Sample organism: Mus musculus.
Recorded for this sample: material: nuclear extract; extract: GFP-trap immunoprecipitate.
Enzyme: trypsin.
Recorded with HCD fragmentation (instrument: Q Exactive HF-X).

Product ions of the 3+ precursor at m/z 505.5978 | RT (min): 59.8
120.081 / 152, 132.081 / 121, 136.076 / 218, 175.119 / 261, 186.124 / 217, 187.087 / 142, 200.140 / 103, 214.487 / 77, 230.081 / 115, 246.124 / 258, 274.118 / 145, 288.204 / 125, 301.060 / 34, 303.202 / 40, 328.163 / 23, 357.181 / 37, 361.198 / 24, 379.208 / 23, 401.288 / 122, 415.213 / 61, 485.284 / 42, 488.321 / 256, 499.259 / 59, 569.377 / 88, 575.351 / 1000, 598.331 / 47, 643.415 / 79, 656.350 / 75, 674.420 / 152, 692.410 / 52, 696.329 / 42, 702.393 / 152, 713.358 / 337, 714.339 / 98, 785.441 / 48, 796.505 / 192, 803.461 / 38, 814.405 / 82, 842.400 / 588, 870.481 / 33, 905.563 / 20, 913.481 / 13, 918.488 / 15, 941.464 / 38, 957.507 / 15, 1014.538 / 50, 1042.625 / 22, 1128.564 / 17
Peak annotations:
415.213: y3 +HMK
656.350: y5 +LQ
870.481: y7 +TL
957.507: y8 +S
1014.538: y9 +G
1128.564: y10 +N
274.118: b2 +SW
499.259: y9-NH3 2+
842.400: b8-NH3
246.124: a2
379.208: int LQH
Candidate sequences:
  SWLNGSTLLQHMK	near certain
Mods: none
Chemical formula: C67H107N19O19S
Calculated mass: 1513.7711 Da
Precursor error: +0.3 ppm
Share of listed intensity explained: 22%
Backbone bonds with an ion: 7 of 12
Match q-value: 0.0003
Protein match: F-box and leucine-rich repeat protein 18 (Fbxl18, E9PYR1)
Looks chimeric with: NLRDVDEVSSLLR (3+, m/z 505.94): y1 175.119, y2 288.204, y3 401.288, y5 575.351, y6 674.420, y7 803.461, y8 918.488, b8 941.464